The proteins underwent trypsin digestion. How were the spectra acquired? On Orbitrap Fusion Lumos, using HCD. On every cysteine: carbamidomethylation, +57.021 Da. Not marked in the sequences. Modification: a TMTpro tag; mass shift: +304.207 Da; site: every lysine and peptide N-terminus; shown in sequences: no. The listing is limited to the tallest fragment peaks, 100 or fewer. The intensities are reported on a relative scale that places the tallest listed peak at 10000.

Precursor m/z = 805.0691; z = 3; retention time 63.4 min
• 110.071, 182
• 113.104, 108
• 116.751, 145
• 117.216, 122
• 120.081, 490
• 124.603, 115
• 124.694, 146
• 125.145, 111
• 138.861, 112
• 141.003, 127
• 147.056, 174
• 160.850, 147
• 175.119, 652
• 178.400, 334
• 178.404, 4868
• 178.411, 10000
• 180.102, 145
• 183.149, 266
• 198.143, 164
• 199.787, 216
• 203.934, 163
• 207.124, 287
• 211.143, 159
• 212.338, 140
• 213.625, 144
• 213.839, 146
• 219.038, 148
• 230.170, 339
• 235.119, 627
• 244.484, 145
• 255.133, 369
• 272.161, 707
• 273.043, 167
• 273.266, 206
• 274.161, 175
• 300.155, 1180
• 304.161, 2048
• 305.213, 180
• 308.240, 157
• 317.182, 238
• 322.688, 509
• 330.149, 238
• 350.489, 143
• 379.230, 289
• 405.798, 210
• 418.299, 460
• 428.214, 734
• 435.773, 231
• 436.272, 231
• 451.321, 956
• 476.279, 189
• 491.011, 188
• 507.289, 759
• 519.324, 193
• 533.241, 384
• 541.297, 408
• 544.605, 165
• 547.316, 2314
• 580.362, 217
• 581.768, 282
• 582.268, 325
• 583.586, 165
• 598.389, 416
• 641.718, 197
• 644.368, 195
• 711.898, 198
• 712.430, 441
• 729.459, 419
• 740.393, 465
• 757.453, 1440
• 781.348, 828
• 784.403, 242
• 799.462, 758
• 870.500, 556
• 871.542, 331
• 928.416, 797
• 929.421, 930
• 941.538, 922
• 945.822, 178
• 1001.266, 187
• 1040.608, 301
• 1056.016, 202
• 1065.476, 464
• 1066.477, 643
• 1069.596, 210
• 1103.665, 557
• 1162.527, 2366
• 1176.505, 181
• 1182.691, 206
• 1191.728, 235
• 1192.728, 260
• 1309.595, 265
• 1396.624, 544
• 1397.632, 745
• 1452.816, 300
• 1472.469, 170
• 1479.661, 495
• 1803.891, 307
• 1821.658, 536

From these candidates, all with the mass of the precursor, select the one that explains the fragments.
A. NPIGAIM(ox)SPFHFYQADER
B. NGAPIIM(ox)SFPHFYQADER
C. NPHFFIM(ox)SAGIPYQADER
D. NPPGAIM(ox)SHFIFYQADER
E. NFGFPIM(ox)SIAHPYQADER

Choose B, NGAPIIM(ox)SFPHFYQADER. Tally of matched b and y ions: 9 for A, 14 for B, 3 for C, 4 for D and 3 for E.

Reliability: 0.99
Fragment assignments:
* 110.071 = imm(H)
* 120.081 = imm(F)
* 175.119 = y1
* 304.161 = y2
* 305.213 = whole tag
* 476.279 = b2
* 519.324 = a3
* 533.241 = y8++
* 547.316 = b3
* 581.768 = y9++
* 582.268 = y9++ M+1
* 644.368 = b4
* 729.459 = a5
* 757.453 = b5
* 781.348 = y6
* 928.416 = y7
* 929.421 = y7 M+1
* 1040.608 = b8-CH4SO
* 1065.476 = y8
* 1162.527 = y9
* 1309.595 = y10
* 1396.624 = y11
* 1397.632 = y11 M+1
* 1479.661 = y12-CH4SO